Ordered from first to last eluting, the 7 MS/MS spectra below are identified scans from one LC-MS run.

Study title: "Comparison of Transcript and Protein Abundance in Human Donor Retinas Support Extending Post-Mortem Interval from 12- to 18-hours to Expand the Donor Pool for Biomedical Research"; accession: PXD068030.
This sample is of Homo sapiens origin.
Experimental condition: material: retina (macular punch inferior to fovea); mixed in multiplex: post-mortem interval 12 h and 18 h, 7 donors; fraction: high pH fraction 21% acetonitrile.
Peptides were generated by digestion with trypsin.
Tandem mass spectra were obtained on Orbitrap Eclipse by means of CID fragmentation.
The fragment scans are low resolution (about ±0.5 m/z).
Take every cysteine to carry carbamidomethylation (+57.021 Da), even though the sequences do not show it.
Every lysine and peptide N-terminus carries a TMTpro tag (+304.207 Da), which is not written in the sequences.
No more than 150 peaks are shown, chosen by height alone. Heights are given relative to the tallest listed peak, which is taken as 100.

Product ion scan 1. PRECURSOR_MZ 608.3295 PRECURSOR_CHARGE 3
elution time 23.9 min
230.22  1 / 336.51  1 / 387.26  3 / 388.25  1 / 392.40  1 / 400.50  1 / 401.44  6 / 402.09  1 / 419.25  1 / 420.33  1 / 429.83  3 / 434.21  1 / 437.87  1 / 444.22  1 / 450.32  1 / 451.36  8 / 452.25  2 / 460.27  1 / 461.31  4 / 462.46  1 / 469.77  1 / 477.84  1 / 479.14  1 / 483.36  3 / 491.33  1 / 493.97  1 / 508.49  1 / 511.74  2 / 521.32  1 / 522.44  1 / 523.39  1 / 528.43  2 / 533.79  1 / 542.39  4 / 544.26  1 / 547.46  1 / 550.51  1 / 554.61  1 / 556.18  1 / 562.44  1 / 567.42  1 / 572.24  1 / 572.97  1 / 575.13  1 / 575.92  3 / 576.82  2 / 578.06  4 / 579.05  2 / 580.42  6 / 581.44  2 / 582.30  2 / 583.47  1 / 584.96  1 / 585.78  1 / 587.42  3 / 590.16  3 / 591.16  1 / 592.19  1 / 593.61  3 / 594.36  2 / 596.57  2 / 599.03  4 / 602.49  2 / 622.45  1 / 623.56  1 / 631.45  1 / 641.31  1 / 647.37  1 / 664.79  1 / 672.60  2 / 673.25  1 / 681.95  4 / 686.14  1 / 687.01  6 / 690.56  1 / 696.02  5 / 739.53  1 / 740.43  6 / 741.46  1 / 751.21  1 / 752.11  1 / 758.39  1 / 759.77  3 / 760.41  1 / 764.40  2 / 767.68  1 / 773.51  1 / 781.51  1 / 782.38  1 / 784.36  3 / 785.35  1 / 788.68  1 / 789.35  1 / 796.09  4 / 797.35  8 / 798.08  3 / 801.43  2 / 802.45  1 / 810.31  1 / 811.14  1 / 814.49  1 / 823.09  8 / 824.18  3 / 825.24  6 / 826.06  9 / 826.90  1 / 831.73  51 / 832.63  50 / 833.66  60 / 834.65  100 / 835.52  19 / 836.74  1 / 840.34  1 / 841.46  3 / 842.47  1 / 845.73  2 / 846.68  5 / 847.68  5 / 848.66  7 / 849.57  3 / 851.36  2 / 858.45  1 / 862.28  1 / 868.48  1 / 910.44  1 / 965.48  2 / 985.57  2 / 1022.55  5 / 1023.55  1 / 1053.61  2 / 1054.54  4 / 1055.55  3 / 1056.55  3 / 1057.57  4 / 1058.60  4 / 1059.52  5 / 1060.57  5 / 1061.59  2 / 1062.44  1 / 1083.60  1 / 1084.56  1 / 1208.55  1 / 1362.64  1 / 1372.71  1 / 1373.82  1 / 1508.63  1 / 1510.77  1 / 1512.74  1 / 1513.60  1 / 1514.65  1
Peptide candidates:
* RPGGEGPQCEK, probability 0.90
Modified residues: only the fixed ones
Chemical formula: C64[13C]14H129N19[15N]4O24S
Mass error: +0.8 ppm
Intensity explained: 12%
Cleavages seen: 6 of 10
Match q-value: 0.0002
Order taken from the database: P2-E5, P7-Q8
Fragment annotation:
| m/z | ion |
|---|---|
| 451.36 | y1 |
| 401.44 | b5^2 |
| 580.42 | y2 |
| 687.01 | b10^2 |
| 740.43 | y3 |
| 1022.55 | y6 |
| 542.39 | b8^2 |
| 461.31 | b1 |
| 681.95 | y10^2 |
| 841.46 | b6-NH3 |
| 429.83 | b6^2 |
| 483.36 | y5^2 |
| 587.42 | a3 |
| 452.25 | y1 isotope |
| 801.43 | b5 |
| 581.44 | y2 isotope |
| 1023.55 | y6 isotope |
| 842.47 | b6-NH3 isotope |
| 741.46 | y3 isotope |
| 802.45 | b5 isotope |
| 462.46 | b1 isotope |

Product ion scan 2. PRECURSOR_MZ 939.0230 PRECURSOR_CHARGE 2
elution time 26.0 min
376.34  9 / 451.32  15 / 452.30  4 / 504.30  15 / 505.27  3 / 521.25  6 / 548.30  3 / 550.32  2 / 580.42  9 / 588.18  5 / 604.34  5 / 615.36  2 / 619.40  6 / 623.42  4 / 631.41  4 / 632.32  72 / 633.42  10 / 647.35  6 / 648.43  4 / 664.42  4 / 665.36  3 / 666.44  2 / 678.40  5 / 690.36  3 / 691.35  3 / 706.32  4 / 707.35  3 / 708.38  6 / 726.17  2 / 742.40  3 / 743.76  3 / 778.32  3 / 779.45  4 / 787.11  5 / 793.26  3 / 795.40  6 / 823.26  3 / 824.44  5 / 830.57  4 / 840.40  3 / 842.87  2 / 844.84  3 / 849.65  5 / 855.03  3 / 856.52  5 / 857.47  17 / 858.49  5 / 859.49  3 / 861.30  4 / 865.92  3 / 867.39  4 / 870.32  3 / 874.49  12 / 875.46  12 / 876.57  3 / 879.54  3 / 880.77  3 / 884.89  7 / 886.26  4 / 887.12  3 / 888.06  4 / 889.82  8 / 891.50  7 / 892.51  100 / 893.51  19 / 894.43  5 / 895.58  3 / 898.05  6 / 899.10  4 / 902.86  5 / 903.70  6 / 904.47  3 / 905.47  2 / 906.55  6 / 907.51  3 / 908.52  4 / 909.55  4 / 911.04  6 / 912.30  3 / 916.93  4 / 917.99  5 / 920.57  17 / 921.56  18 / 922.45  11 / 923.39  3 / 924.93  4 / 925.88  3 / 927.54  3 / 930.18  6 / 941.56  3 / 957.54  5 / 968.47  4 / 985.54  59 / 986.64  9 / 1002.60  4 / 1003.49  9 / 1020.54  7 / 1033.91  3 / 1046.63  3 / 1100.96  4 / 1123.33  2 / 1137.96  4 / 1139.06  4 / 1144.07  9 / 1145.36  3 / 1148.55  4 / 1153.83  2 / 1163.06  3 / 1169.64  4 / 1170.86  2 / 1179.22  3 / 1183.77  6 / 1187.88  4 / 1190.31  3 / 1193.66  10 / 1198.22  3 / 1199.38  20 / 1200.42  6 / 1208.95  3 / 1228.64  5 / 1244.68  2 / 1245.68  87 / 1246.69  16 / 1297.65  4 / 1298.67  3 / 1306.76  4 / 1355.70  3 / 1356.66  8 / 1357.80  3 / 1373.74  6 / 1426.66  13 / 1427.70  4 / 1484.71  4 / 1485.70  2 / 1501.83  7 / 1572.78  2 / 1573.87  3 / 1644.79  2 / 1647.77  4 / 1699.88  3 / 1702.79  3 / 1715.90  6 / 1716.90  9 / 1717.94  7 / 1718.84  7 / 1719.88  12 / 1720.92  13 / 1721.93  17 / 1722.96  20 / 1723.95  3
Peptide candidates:
* AQQPQQPSQEK, probability 0.99
Modified residues: only the fixed ones
Chemical formula: C68[13C]14H135N19[15N]4O26
Mass error: +0.8 ppm
Intensity explained: 52%
Cleavages seen: 10 of 10
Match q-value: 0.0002
Order taken from the database: none
Fragment annotation:
| m/z | ion |
|---|---|
| 892.51 | y5 |
| 1245.68 | y8 |
| 632.32 | b3 |
| 985.54 | b6 |
| 893.51 | y5 isotope |
| 857.47 | b5 |
| 1246.69 | y8 isotope |
| 504.30 | b2 |
| 451.32 | y1 |
| 1426.66 | b10 |
| 875.46 | y5-NH3 |
| 874.49 | y5-H2O |
| 633.42 | b3 isotope |
| 986.64 | b6 isotope |
| 376.34 | b1 |
| 580.42 | y2 |
| 1003.49 | y6-NH3 |
| 1356.66 | y9-NH3 |
| 1020.54 | y6 |
| 1501.83 | y10 |
| 1373.74 | y9 |
| 708.38 | y3 |
| 795.40 | y4 |
| 604.34 | a3 |
| 1228.64 | y8-NH3 |
| 858.49 | b5 isotope |
| 1297.65 | b9 |
| 1002.60 | y6-H2O |
| 1427.70 | b10 isotope |
| 1148.55 | y7 |
| 452.30 | y1 isotope |
| 1169.64 | b8 |
| 968.47 | b6-NH3 |
| 1355.70 | y9-H2O |
| 505.27 | b2 isotope |
| 876.57 | y5-NH3 isotope |
| 1357.80 | y9-NH3 isotope |
| 1298.67 | b9 isotope |
| 691.35 | y3-NH3 |
| 615.36 | b3-NH3 |

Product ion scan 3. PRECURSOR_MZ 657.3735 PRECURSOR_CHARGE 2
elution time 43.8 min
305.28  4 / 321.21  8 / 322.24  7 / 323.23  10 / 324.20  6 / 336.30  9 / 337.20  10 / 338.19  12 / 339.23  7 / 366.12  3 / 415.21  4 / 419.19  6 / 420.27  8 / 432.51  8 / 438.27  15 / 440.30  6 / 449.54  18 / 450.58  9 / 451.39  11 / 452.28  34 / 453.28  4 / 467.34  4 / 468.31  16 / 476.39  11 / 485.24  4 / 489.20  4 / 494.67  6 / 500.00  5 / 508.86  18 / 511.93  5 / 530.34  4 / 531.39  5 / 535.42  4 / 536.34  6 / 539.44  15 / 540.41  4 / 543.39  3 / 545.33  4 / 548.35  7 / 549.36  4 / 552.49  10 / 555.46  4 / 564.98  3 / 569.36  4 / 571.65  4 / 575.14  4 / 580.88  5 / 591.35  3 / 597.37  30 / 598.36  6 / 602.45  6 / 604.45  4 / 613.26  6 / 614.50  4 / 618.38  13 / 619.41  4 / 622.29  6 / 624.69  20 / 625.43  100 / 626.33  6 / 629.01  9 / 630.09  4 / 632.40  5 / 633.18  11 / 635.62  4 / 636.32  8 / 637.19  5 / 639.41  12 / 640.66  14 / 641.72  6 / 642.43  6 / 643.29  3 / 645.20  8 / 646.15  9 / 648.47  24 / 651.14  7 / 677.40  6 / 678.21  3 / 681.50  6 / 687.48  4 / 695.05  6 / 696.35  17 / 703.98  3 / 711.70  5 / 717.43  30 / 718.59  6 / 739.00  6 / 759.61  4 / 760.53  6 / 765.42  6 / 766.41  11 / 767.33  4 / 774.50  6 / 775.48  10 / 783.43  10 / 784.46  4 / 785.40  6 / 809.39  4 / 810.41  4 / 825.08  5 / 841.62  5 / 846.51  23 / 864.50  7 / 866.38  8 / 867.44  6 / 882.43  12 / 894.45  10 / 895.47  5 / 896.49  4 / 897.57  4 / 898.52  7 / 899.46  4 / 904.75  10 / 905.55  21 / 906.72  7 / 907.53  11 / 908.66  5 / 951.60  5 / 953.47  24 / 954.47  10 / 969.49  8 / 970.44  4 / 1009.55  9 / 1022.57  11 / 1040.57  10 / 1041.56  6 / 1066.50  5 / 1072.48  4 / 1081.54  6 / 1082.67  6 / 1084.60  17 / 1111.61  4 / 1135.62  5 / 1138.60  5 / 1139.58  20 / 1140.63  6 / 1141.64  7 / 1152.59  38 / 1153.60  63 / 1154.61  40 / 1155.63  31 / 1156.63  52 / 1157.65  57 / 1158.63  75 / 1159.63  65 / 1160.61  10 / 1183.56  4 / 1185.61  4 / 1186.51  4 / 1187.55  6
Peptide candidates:
* YEVSVSAVR, probability 0.90
Modified residues: only the fixed ones
Chemical formula: C52[13C]7H97N13[15N]2O18
Mass error: +1.0 ppm
Intensity explained: 18%
Cleavages seen: 8 of 8
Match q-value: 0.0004
Order taken from the database: none
Fragment annotation:
| m/z | ion |
|---|---|
| 597.37 | b2 |
| 717.43 | y7 |
| 648.47 | prec-H2O^2 |
| 846.51 | y8 |
| 1139.58 | b8 |
| 696.35 | b3 |
| 468.31 | b1 |
| 618.38 | y6 |
| 882.43 | b5 |
| 1022.57 | b7-H2O |
| 1040.57 | b7 |
| 783.43 | b4 |
| 969.49 | b6 |
| 864.50 | b5-H2O |
| 1140.63 | b8 isotope |
| 765.42 | b4-H2O |
| 598.36 | b2 isotope |
| 1041.56 | b7 isotope |
| 440.30 | a1 |
| 718.59 | y7 isotope |
| 951.60 | b6-H2O |
| 531.39 | y5 |
| 970.44 | b6 isotope |
| 619.41 | y6 isotope |
| 569.36 | a2 |
| 784.46 | b4 isotope |

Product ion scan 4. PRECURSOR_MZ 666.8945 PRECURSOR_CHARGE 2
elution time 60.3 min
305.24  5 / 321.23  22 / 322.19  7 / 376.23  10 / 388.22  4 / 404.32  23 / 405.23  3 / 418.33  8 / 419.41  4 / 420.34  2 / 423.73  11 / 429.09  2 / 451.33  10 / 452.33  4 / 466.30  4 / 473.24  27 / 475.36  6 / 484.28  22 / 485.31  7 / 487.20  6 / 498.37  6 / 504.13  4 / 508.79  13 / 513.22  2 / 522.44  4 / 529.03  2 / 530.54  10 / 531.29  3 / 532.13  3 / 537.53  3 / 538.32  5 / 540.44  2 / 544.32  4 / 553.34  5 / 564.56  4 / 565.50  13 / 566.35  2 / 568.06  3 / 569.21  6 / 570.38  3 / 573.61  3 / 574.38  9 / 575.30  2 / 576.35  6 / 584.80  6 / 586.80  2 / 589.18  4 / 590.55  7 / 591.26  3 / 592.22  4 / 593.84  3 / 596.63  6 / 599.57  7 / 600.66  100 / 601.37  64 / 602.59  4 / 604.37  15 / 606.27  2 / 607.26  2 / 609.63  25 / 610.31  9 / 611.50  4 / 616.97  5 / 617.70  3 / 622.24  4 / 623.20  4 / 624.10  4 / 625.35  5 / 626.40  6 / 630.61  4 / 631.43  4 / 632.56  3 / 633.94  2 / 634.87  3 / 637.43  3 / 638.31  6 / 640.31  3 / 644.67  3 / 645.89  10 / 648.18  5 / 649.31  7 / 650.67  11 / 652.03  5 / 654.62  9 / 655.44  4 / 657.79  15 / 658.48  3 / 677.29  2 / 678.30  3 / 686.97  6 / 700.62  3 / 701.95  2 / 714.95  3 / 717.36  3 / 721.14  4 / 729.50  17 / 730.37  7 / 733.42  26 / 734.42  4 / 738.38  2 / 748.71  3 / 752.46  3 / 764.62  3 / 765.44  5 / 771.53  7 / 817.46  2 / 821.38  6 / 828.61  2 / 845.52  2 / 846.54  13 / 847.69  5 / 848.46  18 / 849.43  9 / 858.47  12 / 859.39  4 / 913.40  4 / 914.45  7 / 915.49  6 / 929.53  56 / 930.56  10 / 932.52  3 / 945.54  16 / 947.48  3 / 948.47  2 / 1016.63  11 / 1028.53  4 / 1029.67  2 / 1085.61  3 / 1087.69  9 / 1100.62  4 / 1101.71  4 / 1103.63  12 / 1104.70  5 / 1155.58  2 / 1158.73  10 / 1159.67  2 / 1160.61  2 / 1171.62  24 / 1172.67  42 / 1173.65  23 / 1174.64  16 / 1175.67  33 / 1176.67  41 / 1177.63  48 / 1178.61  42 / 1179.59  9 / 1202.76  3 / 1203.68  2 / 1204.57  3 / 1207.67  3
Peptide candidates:
* VAEELVAAAR, probability 0.99
Modified residues: only the fixed ones
Chemical formula: C52[13C]7H102N14[15N]2O18
Mass error: +0.8 ppm
Intensity explained: 29%
Cleavages seen: 9 of 9
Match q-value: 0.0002
Order taken from the database: none
Fragment annotation:
| m/z | ion |
|---|---|
| 600.66 | y6 |
| 929.53 | y9 |
| 733.42 | b4 |
| 404.32 | b1 |
| 729.50 | y7 |
| 945.54 | b6 |
| 604.37 | b3 |
| 657.79 | prec-H2O^2 |
| 846.54 | b5 |
| 858.47 | y8 |
| 1016.63 | b7 |
| 930.56 | y9 isotope |
| 1158.73 | b9 |
| 376.23 | a1 |
| 1087.69 | b8 |
| 730.37 | y7 isotope |
| 475.36 | b2 |
| 576.35 | a3 |
| 847.69 | b5 isotope |
| 734.42 | b4 isotope |
| 388.22 | y4 |
| 859.39 | y8 isotope |
| 405.23 | b1 isotope |
| 1159.67 | b9 isotope |

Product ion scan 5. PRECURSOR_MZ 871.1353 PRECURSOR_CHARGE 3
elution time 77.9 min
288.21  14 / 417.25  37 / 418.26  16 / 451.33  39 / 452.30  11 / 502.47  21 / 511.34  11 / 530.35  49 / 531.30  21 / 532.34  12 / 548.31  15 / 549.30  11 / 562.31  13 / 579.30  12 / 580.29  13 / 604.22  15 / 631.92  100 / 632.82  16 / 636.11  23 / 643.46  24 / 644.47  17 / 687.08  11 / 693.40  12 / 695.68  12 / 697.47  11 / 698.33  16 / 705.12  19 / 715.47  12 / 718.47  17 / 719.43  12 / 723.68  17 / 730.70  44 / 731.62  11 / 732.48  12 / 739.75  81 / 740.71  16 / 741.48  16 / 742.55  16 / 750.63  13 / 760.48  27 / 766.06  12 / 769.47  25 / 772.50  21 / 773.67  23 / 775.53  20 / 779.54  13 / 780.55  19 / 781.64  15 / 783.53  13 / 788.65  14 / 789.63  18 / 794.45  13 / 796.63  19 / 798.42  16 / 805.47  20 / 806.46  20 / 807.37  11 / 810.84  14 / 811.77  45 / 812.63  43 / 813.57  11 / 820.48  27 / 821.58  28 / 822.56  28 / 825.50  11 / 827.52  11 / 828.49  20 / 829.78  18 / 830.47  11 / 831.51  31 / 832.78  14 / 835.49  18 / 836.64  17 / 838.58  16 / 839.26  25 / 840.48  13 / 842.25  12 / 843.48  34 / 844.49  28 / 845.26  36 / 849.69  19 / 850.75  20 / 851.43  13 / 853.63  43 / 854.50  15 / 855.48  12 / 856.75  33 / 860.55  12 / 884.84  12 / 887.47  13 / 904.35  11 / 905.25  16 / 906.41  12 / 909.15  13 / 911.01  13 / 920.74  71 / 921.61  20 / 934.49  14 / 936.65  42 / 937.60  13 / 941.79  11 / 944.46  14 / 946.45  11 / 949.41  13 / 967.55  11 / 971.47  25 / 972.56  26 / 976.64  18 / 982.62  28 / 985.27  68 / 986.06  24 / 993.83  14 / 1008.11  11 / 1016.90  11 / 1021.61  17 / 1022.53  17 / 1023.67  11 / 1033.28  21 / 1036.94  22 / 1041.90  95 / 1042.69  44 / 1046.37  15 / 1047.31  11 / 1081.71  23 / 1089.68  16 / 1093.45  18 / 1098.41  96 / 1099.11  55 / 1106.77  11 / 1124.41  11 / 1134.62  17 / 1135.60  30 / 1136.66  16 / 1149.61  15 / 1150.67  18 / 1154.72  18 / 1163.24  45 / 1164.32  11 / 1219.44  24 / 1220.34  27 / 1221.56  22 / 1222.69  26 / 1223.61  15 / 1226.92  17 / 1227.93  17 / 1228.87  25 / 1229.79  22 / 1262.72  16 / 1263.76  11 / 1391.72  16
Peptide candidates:
* QVVSSSEQLQSYQAEIIELR, probability 0.90
Modified residues: only the fixed ones
Chemical formula: C107[13C]7H188N28[15N]2O39
Mass error: +0.6 ppm
Intensity explained: 25%
Cleavages seen: 15 of 19
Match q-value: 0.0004
Order taken from the database: Q1-S4, Q10-S11
Fragment annotation:
| m/z | ion |
|---|---|
| 1098.41 | b17^2 |
| 1041.90 | b16^2 |
| 739.75 | b11^2 |
| 920.74 | b14^2 |
| 985.27 | b15^2 |
| 530.35 | y4 |
| 730.70 | b11-H2O^2 |
| 417.25 | y3 |
| 843.48 | y7 |
| 971.47 | y8 |
| 1219.44 | b19^2 |
| 643.46 | y5 |
| 531.30 | y4 isotope |
| 772.50 | y6 |
| 805.47 | b5 |
| 1134.62 | y9 |
| 1021.61 | b7 |
| 718.47 | b4 |
| 1262.72 | b9 |
| 1149.61 | b8 |
| 288.21 | y2 |
| 860.55 | y14^2 |
| 1263.76 | b9 isotope |

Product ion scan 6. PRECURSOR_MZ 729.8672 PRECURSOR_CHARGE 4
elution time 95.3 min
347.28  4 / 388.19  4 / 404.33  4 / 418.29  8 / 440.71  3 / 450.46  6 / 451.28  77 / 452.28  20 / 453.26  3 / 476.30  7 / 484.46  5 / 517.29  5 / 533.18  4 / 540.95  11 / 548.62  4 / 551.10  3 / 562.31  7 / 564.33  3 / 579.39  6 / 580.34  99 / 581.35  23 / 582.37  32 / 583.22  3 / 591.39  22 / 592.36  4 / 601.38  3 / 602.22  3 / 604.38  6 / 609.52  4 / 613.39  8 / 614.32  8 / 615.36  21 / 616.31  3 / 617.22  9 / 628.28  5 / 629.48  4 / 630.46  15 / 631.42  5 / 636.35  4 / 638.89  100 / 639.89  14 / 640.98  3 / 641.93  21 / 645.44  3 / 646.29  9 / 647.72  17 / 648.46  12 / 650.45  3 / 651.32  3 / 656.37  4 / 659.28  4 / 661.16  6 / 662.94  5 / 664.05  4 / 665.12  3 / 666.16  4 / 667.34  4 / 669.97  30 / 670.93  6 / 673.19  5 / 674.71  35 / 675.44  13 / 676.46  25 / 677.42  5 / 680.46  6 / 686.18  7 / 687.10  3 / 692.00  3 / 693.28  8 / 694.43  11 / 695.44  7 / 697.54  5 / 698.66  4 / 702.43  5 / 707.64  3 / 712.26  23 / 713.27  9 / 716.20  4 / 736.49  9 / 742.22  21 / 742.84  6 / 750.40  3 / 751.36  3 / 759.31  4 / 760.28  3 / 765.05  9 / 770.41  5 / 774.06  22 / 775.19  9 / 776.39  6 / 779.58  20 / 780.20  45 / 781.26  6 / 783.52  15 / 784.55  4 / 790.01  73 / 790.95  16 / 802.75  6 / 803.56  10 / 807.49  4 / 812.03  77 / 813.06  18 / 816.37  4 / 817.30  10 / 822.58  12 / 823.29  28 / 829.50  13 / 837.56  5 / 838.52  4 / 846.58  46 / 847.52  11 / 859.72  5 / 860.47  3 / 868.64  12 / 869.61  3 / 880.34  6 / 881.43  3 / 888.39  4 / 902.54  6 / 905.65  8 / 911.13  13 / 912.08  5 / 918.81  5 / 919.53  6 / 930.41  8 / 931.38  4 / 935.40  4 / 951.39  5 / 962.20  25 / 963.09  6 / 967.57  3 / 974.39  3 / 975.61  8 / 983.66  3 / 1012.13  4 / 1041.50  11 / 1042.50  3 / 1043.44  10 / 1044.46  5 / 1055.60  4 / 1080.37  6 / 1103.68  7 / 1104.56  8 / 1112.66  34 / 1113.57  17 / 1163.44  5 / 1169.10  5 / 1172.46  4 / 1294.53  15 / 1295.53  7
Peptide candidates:
* MAEDEAETIGNLIEECGGLEK, probability 0.99
Modified residues: only the fixed ones
Chemical formula: C110[13C]14H204N26[15N]4O45S2
Mass error: +0.3 ppm
Intensity explained: 36%
Cleavages seen: 16 of 20
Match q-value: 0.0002
Order taken from the database: M1-E3, E7-T8, N11-L12
Fragment annotation:
| m/z | ion |
|---|---|
| 580.34 | y2 |
| 451.28 | y1 |
| 812.03 | y12^2 |
| 790.01 | b12^2 |
| 846.58 | b13^2 |
| 1112.66 | b18^2 |
| 669.97 | y9^2 |
| 676.46 | b10^2 or y3-NH3 |
| 581.35 | y2 isotope |
| 452.28 | y1 isotope |
| 783.52 | y11^2 |
| 1294.53 | b9 |
| 911.13 | b14^2 |
| 675.44 | y3-H2O |
| 868.64 | y13^2 |
| 613.39 | y8^2 |
| 975.61 | b15^2 |
| 1295.53 | b9 isotope |
| 880.34 | b5 |
| 951.39 | b6 |
| 807.49 | y5 |
| 636.35 | b3 |
| 750.40 | y4 |
| 751.36 | b4 |
| 967.57 | y6 |
| 881.43 | b5 isotope |

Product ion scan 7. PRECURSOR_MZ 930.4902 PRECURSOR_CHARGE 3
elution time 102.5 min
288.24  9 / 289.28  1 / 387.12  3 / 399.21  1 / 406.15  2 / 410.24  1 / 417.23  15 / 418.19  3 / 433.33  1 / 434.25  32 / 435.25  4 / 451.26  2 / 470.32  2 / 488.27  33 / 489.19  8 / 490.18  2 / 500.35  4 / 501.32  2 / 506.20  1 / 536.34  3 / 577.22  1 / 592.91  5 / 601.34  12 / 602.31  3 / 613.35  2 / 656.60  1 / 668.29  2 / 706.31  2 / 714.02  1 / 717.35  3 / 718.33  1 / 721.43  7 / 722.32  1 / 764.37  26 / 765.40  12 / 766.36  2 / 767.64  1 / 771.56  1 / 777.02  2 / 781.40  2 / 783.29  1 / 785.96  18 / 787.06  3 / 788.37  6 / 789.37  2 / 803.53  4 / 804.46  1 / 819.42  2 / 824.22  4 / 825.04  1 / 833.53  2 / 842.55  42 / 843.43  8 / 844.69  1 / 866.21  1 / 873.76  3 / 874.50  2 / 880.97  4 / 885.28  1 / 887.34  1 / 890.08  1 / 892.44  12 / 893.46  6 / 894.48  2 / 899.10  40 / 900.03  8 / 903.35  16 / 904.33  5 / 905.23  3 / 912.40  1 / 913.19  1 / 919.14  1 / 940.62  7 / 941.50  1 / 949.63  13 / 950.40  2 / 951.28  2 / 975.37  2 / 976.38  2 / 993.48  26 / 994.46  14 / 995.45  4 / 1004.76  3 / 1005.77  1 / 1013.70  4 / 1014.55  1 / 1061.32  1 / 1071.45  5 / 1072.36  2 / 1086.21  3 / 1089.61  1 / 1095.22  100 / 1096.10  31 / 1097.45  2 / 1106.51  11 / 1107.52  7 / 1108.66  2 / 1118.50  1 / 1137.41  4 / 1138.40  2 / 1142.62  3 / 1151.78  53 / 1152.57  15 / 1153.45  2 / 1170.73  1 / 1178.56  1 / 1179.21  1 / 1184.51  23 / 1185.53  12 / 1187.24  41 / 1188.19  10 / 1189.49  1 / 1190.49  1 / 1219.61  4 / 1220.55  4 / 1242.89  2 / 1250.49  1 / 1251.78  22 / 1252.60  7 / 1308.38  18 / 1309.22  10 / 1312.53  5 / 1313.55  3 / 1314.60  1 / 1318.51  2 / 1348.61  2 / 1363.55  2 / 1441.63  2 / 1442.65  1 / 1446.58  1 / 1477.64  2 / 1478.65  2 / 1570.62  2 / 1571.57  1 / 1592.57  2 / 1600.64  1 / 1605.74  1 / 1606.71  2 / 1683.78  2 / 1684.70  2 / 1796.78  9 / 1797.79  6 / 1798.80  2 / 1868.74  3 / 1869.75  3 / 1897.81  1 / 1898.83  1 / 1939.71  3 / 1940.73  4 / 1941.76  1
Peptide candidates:
* EPGEADPAIQEELITQYLAELR, probability 0.99
Modified residues: only the fixed ones
Chemical formula: C117[13C]7H198N28[15N]2O42
Mass error: +1.2 ppm
Intensity explained: 73%
Cleavages seen: 18 of 21
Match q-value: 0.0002
Order taken from the database: P2-E4, P7-A8
Fragment annotation:
| m/z | ion |
|---|---|
| 1095.22 | b17^2 |
| 1151.78 | b18^2 |
| 842.55 | b13^2 |
| 1187.24 | b19^2 |
| 899.10 | b14^2 |
| 488.27 | y4 |
| 434.25 | b1 |
| 764.37 | y6 |
| 993.48 | y8 |
| 1184.51 | b9 |
| 1251.78 | b20^2 |
| 785.96 | b12^2 |
| 1308.38 | b21^2 |
| 903.35 | b6 |
| 417.23 | y3 |
| 994.46 | y8 isotope |
| 949.63 | b15^2 |
| 892.44 | y7 |
| 601.34 | y5 |
| 1185.53 | b9 isotope |
| 765.40 | y6 isotope |
| 1106.51 | y9 |
| 288.24 | y2 |
| 1796.78 | b14 |
| 489.19 | y4 isotope |
| 721.43 | b11^2 |
| 1107.52 | y9 isotope |
| 940.62 | b15-H2O^2 |
| 788.37 | b5 |
| 1797.79 | b14 isotope |
| 893.46 | y7 isotope |
| 904.33 | b6 isotope |
| 1071.45 | b8 |
| 1312.53 | b10 |
| 435.25 | b1 isotope |
| 1013.70 | b16^2 |
| 1219.61 | y10 |
| 803.53 | y13^2 |
| 602.31 | y5 isotope |
| 1313.55 | b10 isotope |
| 1142.62 | b18-H2O^2 |
| 717.35 | b4 |
| 418.19 | y3 isotope |
| 874.50 | y7-H2O |
| 1348.61 | y11 |
| 789.37 | b5 isotope |
| 1683.78 | b13 |
| 470.32 | y4-H2O |
| 1072.36 | b8 isotope |
| 1684.70 | b13 isotope |
| 718.33 | b4 isotope |